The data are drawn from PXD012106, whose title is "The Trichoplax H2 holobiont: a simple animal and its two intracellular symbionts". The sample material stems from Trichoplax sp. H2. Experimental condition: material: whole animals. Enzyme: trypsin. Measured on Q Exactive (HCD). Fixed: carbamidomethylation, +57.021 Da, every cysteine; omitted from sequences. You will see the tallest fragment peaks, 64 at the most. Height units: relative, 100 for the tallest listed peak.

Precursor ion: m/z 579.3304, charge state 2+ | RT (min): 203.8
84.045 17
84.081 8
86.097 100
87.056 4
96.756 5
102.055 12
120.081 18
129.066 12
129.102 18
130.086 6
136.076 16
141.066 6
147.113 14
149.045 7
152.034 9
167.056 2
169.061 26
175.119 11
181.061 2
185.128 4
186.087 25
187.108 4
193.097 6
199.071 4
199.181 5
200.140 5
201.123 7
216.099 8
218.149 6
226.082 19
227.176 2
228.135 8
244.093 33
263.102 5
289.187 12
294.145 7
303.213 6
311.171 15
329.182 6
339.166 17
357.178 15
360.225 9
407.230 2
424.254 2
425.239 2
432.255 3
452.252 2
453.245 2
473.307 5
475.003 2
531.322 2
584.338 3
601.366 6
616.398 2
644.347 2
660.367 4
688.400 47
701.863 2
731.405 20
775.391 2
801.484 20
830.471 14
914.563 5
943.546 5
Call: ENLLSQLAAAK, near certain
Modifications: none
Elemental formula: C50H88N14O17
Error: +0.9 ppm
Explained intensity: 63%
Cleavages seen: 9 of 10
Measured neutral mass: 1156.646 Da
Order not fixed by the main ion series: E1-N2
Explained peaks: 86.097 is imm. L/I; 688.400 is y7+; 244.093 is b2+; 801.484 is y8+; 226.082 is b2-H2O+; 129.102 is y1-H2O+; 84.045 is imm. E-H2O; 339.166 is b3-H2O+; 357.178 is b3+; 147.113 is y1+; 102.055 is a1+; 289.187 is y3+; 360.225 is y4+; 84.081 is imm. K-NH3; 228.135 is int. NL; 216.099 is a2+; 201.123 is y2-NH3+; 601.366 is y6+; 130.086 is y1-NH3+; 218.149 is y2+; 329.182 is a3+; 199.181 is int. LL-CO; 914.563 is y9+; 473.307 is y5+; 200.140 is y2-H2O+; 185.128 is int. LA; 87.056 is imm. N; 584.338 is y6-NH3+; 452.252 is b4-H2O+; 227.176 is int. LL
Likely also present: GQFDTNELVAEVEKR (3+), giving 175.119 is y1+; 186.087 is b2+; 303.213 is y2+; 432.255 is y3+; 531.322 is y4+; 660.367 is y5+; 731.405 is y6+; 830.471 is y7+